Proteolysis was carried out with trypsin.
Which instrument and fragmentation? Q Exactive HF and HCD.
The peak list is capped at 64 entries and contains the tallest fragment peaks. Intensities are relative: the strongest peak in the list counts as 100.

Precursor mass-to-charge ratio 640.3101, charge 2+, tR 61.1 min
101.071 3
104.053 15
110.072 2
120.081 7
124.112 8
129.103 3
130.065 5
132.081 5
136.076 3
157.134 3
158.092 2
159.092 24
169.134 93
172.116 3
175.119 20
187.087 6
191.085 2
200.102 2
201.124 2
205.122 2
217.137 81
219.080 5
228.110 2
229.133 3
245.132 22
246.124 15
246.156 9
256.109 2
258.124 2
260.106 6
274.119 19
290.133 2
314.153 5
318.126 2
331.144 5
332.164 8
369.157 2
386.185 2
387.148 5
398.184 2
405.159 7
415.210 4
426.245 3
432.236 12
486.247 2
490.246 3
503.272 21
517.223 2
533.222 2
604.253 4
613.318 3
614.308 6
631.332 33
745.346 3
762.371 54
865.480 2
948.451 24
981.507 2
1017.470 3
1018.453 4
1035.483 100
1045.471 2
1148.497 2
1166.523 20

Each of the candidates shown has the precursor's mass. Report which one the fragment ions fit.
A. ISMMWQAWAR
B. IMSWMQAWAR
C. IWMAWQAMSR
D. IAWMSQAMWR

IMSWMQAWAR, labeled B.

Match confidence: very strong
Assignments: immonium Q 101.071, immonium M 104.053, y1-NH3 158.092, immonium W 159.092, y1 175.119, MS-CO internal 191.085, QA internal 200.102, a2 217.137, MS internal 219.080, b2 245.132, SW-CO internal 246.124, y2 246.156, SW-H2O internal 256.109, AW internal 258.124, MQ internal 260.106, SW internal 274.119, WM-CO internal 290.133, b3-H2O 314.153, WM internal 318.126, MQA internal 331.144, b3 332.164, QAW internal 386.185, MSW-H2O internal 387.148, MSW internal 405.159, y3-NH3 415.210, y3 432.236, y4-NH3 486.247, y4 503.272, WMQA internal 517.223, SWMQ internal 533.222, y5-NH3 614.308, y5 631.332, y6-NH3 745.346, y6 762.371, y7 948.451, y8-H2O 1017.470, y8-NH3 1018.453, y8 1035.483, y9 1166.523